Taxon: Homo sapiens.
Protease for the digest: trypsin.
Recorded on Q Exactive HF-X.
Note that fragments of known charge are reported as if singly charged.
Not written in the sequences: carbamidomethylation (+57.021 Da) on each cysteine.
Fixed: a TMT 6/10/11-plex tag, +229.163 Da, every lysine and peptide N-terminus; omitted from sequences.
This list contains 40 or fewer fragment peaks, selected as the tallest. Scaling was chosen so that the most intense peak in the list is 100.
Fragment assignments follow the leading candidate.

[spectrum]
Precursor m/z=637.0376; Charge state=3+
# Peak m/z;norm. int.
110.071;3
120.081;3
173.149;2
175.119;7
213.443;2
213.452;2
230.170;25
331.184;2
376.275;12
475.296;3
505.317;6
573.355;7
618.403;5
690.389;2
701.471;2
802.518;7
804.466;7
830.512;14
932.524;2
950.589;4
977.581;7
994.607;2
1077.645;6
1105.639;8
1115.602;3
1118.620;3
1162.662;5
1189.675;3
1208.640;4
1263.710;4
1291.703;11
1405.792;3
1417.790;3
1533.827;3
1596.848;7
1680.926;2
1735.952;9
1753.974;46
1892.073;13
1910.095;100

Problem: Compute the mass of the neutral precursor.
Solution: 1908.091 Da = 3 × (m/z − 1.00728).

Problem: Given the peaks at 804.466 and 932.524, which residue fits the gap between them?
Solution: It works out to 128.058, which fits glutamine (Q) (residue mass 128.059).

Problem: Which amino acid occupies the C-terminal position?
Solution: Lysine (K).

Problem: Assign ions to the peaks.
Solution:
120.081 imm F
230.170 whole tag
376.275 y1
505.317 y2
618.403 y3
701.471 b2
802.518 a3
804.466 y5
830.512 b3
932.524 y6
977.581 b4
1077.645 a5
1105.639 b5
1162.662 b6
1208.640 y8
1263.710 a7
1291.703 b7
1533.827 b9

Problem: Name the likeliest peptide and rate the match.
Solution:
1. KNEFQGELEK	almost certain

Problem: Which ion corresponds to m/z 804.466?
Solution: That's y5 at m/z 804.466, in other words the last 5 residues (GELEK), charge 1+.